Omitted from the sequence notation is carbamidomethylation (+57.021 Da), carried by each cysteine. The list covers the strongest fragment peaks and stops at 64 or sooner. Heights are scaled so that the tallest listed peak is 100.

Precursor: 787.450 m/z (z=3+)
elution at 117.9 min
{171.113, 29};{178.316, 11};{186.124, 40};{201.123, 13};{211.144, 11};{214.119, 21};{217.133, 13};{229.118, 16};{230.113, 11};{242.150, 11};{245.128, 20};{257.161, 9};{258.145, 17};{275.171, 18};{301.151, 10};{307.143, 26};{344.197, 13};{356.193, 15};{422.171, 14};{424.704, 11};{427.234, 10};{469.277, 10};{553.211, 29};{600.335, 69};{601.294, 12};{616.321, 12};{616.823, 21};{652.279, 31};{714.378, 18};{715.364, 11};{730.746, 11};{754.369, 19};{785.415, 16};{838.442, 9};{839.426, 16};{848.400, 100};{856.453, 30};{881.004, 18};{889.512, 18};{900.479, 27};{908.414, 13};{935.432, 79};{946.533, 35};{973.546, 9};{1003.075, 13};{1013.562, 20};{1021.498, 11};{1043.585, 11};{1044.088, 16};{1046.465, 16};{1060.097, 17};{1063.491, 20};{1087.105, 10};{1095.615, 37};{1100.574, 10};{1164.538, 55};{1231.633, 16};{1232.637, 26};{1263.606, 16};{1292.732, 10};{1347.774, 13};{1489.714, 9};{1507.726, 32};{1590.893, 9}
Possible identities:
  AVANINGPIRDLLLGKDPLDQK: fairly high
PTMs: none | Chemical formula: C104H178N30O32 | Calculated monoisotopic mass: 2359.3223 Da | Intensity explained: 33% | Bond coverage: 10 of 21 | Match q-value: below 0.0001 | Residues whose order the peaks leave open: A1-V2, G7-L13, G15-K16, P18-D20, Q21-K22
Matched peaks:
b2 171.113
b3 242.150
y2-H2O 257.161
y2-NH3 258.145
y2 275.171
b4 356.193
b5 469.277
y5 600.335
y6 715.364
y20³⁺ 730.746
b17²⁺ 881.004
y16²⁺ 889.512
y8 900.479
y17²⁺ 946.533
y18²⁺ 1003.075
y9 1013.562
b20²⁺ 1043.585
b20²⁺ M+1 1044.088
y19²⁺ 1060.097
y20-NH3²⁺ 1087.105
y20²⁺ 1095.615
b13 1347.774
Probably co-isolated: NVSTAQIAAPFVTQSPVVMDCK [z=3] - b2 214.119, b3 301.151, y2 307.143, y3 422.171, y4 553.211, b6 601.294, y5 652.279, b7 714.378, b8 785.415, y7 848.400, b9 856.453, y8 935.432, y9 1063.491, b11 1100.574, y10 1164.538, y11 1263.606, y13 1507.726

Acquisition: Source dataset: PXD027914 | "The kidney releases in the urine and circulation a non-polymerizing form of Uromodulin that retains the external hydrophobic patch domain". The sample: organism: Homo sapiens; method: Orbitrap Fusion Lumos, trypsin digest, EThcD. Cleaved with trypsin. These are HCD spectra.